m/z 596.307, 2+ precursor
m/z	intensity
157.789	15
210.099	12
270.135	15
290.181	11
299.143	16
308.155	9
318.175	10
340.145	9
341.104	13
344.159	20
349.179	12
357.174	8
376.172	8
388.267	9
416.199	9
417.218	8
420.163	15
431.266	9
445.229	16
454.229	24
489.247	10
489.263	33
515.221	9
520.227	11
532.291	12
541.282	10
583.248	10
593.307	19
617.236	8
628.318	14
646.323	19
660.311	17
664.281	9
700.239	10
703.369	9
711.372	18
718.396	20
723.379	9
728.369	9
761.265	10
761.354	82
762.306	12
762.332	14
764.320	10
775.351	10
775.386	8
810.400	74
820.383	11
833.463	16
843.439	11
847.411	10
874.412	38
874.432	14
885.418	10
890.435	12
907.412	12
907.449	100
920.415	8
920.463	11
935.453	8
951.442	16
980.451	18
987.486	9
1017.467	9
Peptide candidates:
* (cam)-FLITGADQNR | 35%
* none of these | 65%
Measured neutral mass: 1190.599 Da
Marked peaks:
157.789	15	?
210.099	12	?
270.135	15	?
290.181	11	a2
299.143	16	?
308.155	9	?
318.175	10	b2
340.145	9	?
341.104	13	?
344.159	20	?
349.179	12	?
357.174	8	?
376.172	8	?
388.267	9	?
416.199	9	?
417.218	8	y3
420.163	15	?
431.266	9	b3
445.229	16	?
454.229	24	?
489.247	10	?
489.263	33	?
515.221	9	y4-NH3
520.227	11	?
532.291	12	?
541.282	10	?
583.248	10	?
593.307	19	?
617.236	8	?
628.318	14	?
646.323	19	?
660.311	17	y6
664.281	9	?
700.239	10	?
703.369	9	?
711.372	18	?
718.396	20	?
723.379	9	?
728.369	9	?
761.265	10	?
761.354	82	y7
762.306	12	?
762.332	14	?
764.320	10	?
775.351	10	?
775.386	8	b7
810.400	74	?
820.383	11	?
833.463	16	?
843.439	11	?
847.411	10	?
874.412	38	?
874.432	14	y8
885.418	10	?
890.435	12	?
907.412	12	?
907.449	100	?
920.415	8	?
920.463	11	?
935.453	8	?
951.442	16	?
980.451	18	?
987.486	9	?
1017.467	9	?

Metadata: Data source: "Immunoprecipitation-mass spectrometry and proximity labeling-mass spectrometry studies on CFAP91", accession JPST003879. The sample comes from Mus musculus. The sample: method: nanoLC-MS/MS, timsTOF Pro. Proteolysis: trypsin.